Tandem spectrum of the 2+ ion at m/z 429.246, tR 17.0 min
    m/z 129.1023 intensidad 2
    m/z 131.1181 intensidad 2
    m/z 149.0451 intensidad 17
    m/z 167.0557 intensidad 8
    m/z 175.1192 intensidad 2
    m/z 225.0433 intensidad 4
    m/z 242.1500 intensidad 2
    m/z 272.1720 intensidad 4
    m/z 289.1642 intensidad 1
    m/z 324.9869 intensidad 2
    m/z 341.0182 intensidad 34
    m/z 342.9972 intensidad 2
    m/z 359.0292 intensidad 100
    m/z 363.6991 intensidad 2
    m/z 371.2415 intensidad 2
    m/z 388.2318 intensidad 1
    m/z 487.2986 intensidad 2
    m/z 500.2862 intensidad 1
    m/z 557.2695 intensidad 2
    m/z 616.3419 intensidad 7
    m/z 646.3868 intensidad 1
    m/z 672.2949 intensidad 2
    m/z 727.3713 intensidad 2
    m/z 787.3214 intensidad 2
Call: LQEVVGGR
Match probability: 0.90
Close rivals: -
PTMs: none; Chemical formula: C36H64N12O12; Calculated mass: 856.4767 Da; Share of listed intensity explained: 9%; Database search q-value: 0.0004; Precursor neutral mass: 856.477 Da; Order taken from the database: L1-Q2
Annotated peaks: 175.12 y1+ | 242.15 b2+ | 289.16 y3+ | 363.70 y7-H2O++ | 388.23 y4+ | 487.30 y5+ | 616.34 y6+ | 727.37 y7-NH3+

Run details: The proteins underwent trypsin digestion. Instrument used: LTQ Orbitrap Elite. Fragmentation used: HCD.